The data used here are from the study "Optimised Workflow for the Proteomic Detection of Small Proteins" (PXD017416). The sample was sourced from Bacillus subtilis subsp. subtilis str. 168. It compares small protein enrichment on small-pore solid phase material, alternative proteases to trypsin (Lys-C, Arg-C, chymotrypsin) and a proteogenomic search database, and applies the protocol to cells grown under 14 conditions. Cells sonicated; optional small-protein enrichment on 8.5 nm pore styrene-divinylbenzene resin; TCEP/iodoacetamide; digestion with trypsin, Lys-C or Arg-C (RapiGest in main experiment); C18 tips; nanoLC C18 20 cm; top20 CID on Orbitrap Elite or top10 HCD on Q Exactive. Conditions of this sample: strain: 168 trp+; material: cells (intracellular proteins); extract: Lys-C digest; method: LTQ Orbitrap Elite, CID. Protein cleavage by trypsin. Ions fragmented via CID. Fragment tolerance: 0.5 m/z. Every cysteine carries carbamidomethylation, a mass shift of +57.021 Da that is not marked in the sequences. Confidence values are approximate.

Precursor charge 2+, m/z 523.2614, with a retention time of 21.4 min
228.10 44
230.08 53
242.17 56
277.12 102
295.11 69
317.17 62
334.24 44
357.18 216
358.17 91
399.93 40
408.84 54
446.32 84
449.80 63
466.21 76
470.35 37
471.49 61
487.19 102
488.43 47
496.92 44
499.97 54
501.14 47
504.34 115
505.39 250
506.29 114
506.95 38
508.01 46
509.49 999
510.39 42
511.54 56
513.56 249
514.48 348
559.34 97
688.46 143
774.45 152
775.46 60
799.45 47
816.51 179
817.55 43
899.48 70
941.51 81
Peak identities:
  317.17 y3
  446.32 y4
  559.34 y5
  688.46 y6
  816.51 y7
  408.84 y7 2+
  466.21 y8 2+
  230.08 b2
  358.17 b3
  487.19 b4
  899.48 b8
  242.17 y2-H2O
  799.45 y7-NH3
  514.48 prec-H2O 2+
  817.55 y7 iso1
ID: NDQELEGLK
Confidence: very high
Modifications: none
Molecular formula: C43H72N12O18
Monoisotopic mass: 1044.5088 Da
Intensity explained: 33%
Backbone bonds with an ion: 7 of 8
Protein match: Methionine aminopeptidase 2 (mapB, O34484)
Residues: 5-13
Species: Bacillus subtilis
Measured neutral mass: 1044.508 Da
Specificity: one end was not made by the enzyme
Stretches of unproven order: G7-L8